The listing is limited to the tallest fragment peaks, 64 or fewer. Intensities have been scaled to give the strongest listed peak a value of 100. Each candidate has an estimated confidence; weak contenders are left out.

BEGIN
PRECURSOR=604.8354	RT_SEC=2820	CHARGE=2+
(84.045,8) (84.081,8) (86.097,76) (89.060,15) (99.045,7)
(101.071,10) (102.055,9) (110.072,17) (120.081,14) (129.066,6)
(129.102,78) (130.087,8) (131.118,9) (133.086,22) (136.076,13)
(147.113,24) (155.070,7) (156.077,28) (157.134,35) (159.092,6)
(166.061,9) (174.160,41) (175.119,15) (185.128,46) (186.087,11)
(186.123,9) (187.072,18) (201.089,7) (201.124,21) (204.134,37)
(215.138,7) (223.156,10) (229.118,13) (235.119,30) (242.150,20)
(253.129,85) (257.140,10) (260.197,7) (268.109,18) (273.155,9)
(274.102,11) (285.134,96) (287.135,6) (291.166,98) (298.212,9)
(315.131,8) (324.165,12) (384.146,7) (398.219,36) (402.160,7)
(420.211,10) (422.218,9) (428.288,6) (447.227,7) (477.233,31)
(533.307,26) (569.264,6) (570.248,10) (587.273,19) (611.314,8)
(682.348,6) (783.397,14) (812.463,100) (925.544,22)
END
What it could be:
1) ALLQTASSLAPH (firm)
Elemental formula: C53H89N15O17; Observed mass: 1207.656 Da; Peptide ends: one end was not made by the enzyme; Order taken from the database: A1-L2, S7-L9
Interpreted peaks:
- imm(Q-NH3), 84.045
- imm(L/I), 86.097
- imm(Q), 101.071
- imm(H), 110.072
- y1, 156.077
- a2, 157.134
- b2, 185.128
- y2-H2O, 235.119
- y2, 253.129
- b3, 298.212
- y3, 324.165
- y9-H2O²⁺, 447.227
- y6, 611.314
- y7, 682.348
- y8, 783.397

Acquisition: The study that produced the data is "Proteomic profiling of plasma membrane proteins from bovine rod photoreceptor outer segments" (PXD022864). Species listed for the study: Bos taurus and Mus musculus. Sample conditions: material: retina serial section; section number: 2. enzyme=trypsin. Peptides were fragmented with HCD and the spectra were recorded on Q Exactive HF.